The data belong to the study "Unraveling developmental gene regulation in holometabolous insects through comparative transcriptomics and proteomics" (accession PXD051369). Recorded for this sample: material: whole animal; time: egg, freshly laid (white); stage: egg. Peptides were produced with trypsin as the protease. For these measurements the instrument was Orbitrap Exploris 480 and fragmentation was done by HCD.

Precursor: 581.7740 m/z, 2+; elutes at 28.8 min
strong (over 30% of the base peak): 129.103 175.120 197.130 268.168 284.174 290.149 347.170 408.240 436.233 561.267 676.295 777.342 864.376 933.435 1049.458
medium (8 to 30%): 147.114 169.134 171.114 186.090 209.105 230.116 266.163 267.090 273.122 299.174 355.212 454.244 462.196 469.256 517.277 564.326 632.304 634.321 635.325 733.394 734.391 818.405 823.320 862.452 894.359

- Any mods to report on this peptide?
  No, none to report.

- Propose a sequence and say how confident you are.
  - LGQSTDVDGDR: 99%

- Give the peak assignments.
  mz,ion
171.114,b2
175.120,y1
186.090,int GQ
273.122,y2-NH3
290.149,y2
299.174,b3
347.170,y3
462.196,y4
561.267,y5
676.295,y6
777.342,y7
864.376,y8
1049.458,y10

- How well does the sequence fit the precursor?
  Against the calculated m/z of 581.7704, the error is +6.2 ppm.